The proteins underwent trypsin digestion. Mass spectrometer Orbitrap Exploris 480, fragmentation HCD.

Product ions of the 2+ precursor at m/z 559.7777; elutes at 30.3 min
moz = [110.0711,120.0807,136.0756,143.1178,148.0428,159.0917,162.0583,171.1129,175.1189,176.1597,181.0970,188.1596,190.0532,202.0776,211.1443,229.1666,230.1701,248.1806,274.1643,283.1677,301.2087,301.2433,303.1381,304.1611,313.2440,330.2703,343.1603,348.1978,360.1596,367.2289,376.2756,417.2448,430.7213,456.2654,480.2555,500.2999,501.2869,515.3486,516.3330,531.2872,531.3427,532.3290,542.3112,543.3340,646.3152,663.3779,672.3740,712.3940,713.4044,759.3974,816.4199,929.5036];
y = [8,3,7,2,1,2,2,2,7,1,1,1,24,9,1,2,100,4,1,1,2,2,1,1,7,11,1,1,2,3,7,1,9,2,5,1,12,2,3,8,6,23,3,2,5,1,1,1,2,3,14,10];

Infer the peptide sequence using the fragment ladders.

Precursor m/z 559.7777 at 2+ works out to 1117.541 Da neutral mass.

y series, C-terminal end first, starting from the mass of water plus a proton (19.018):
y1 175.1189: +156.1011 = R
y2 304.1611: +129.0422 = E
y3 417.2448: +113.0837 = L/I
y4 531.2872: +114.0424 = N
y5 646.3152: +115.0280 = D
y6 759.3974: +113.0822 = L/I
y7 816.4199: +57.0225 = G
y8 929.5036: +113.0837 = L/I
Interval from the last y ion to the full peptide (MH+): 189.04 = M(+15.99) with the terminal +42.01

From the N-terminus, the b series, with one proton (1.007) as its origin:
b1 190.0532: +189.0459 = M(+15.99) with the terminal +42.01
b2 303.1381: +113.0849 = L/I
b3 360.1596: +57.0215 = G

Calculated mass 1117.544 Da; matched peptide (ac)-M(ox)LGLDNIER. The mass differences alone cannot distinguish L from I.

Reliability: firm
Labelled peaks:
175.12  y1
304.16  y2
417.24  y3
531.29  y4
646.32  y5
759.40  y6
816.42  y7
929.50  y8
190.05  b1
303.14  b2
360.16  b3
162.06  a1
343.16  int LDN